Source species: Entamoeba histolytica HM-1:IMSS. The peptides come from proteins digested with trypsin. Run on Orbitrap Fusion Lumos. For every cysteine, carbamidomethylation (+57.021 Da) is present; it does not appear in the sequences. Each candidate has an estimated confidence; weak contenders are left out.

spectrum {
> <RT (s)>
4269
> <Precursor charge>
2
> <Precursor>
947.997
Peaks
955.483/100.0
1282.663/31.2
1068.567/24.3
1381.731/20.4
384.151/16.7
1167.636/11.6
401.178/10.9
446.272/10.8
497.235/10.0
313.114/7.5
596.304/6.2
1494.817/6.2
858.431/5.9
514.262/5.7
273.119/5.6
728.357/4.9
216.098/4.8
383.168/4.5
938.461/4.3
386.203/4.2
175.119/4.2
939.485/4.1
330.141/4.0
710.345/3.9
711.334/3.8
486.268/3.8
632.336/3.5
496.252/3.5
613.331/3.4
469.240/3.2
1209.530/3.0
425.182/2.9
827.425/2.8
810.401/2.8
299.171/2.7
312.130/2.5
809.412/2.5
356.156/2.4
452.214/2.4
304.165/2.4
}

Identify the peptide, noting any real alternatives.
QSNALVDVLPPEADSAIR
Assignment confidence: confident

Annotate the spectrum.
- y9, 955.483
- y12, 1282.663
- y10, 1068.567
- y13, 1381.731
- b4-NH3, 384.151
- y11, 1167.636
- b4, 401.178
- y4, 446.272
- b5-NH3, 497.235
- b3-NH3, 313.114
- b6-NH3, 596.304
- y14, 1494.817
- y8, 858.431
- b5, 514.262
- int(SNA), 273.119
- b7, 728.357
- b2, 216.098
- b4-H2O, 383.168
- y9-NH3, 938.461
- int(SNAL), 386.203
- y1, 175.119
- parent-NH3^2, 939.485
- b3, 330.141
- b7-H2O, 710.345
- b7-NH3, 711.334
- a5, 486.268
- y6, 632.336
- b5-H2O, 496.252
- b6, 613.331
- y9-H2O^2, 469.240
- b8, 827.425
- b8-NH3, 810.401
- int(NAL), 299.171
- b3-H2O, 312.130
- b8-H2O, 809.412

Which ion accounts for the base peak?
At m/z 955.483 the ion is y9, which denotes the last 9 residues (PPEADSAIR), charge 1+.

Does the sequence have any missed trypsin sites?
Zero missed sites.

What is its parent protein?
26s proteasome subunit P45 family protein, putative (EHI_177320, C4LY36), residues 106 to 123.

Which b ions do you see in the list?
b2, b3, b4, b5, b6, b7 and b8.